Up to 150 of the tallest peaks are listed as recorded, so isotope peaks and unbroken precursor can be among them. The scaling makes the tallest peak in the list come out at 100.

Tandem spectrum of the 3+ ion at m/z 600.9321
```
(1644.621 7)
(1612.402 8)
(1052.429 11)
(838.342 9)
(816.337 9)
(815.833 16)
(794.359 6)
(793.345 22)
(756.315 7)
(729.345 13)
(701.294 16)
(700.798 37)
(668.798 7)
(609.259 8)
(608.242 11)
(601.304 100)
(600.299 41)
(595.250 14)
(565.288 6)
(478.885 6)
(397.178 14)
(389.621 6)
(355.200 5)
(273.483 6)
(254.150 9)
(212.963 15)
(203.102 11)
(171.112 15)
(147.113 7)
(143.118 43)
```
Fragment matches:
609.259 → y5+
793.345 → y7+ +PS
397.178 → y7++
1052.429 → y10+ +GSD
595.250 → y11++ +H
700.798 → y13++ +PN
815.833 → y15++ +TE
171.112 → b2+ +GL
729.345 → y7-CH4SO+
668.798 → y13-CH4SO++
756.315 → y14-H2O++
254.150 → b3-H2O+
143.118 → a2+
608.242 → internal PNHGSD
701.294 → y13++ isotope
816.337 → y15++ isotope
ID: GLTEPNHGSDPSGM[Oxidation]ETR
Confidence in the match: strong
Other candidates: nothing close
Formula: C71H113N23O30S
Monoisotopic mass: 1799.7744 Da
Precursor mass error: +0.0 ppm
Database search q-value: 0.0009
Measured neutral mass: 1799.774 Da
Termini: one end was not made by the enzyme

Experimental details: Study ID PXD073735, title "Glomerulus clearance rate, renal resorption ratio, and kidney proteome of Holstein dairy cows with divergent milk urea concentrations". The sample is from Bos taurus. Cleavage enzyme: trypsin. Data acquired on Q Exactive HF.